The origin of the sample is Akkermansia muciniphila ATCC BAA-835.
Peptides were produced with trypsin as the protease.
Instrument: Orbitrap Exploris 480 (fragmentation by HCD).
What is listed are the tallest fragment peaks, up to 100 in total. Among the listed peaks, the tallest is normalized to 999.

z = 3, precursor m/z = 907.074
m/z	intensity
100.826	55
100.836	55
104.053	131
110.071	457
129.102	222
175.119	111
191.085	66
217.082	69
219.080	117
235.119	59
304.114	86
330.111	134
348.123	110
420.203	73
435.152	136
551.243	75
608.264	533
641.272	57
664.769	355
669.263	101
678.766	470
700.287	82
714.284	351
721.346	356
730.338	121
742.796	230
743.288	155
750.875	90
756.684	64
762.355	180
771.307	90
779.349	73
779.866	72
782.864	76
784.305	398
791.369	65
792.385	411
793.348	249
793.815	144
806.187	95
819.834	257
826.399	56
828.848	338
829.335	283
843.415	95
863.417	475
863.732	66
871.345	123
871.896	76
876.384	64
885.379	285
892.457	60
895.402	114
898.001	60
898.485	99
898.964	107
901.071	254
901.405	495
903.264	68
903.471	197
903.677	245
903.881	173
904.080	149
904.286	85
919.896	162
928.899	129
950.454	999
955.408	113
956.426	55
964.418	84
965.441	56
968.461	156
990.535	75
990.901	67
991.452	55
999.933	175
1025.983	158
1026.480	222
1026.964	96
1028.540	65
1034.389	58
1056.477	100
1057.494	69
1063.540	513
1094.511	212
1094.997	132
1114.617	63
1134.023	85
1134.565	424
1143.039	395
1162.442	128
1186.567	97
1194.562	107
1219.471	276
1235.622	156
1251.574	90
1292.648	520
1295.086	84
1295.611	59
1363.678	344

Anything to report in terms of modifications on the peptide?
None.

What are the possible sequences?
1. MSESPHDSYGAGHAGTALSAALGMCAAR - 99%

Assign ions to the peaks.
ion	m/z
imm(M)	104.053
imm(H)	110.071
y(1)	175.119
a(2)	191.085
internal SE	217.082
b(2)	219.080
internal PH	235.119
internal SES	304.114
b(3)-H2O	330.111
b(3)	348.123
y(4)	420.203
b(4)	435.152
y(5)	551.243
y(6)	608.264
a(6)	641.272
b(6)	669.263
b(13)++	678.766
b(14)++	714.284
y(7)	721.346
b(15)++	742.796
y(16)++	750.875
y(25)+++	791.369
y(8)	792.385
b(17)-H2O++	819.834
b(17)++	828.848
y(19)++	843.415
y(9)	863.417
b(18)-H2O++	876.384
b(18)++	885.379
precursor-H2O+++	901.071
precursor-NH3+++	901.405
b(19)-H2O++	919.896
b(19)++	928.899
y(10)	950.454
b(20)-H2O++	955.408
b(20)++	964.418
y(21)++	968.461
b(21)++	999.933
y(22)++	1025.983
y(22)++ isotope	1026.480
b(9)	1034.389
b(22)++	1056.477
y(11)	1063.540
y(23)++	1094.511
y(24)-H2O++	1134.023
y(12)	1134.565
y(24)++	1143.039
b(11)	1162.442
b(12)	1219.471
y(13)	1235.622
y(14)	1292.648
y(15)	1363.678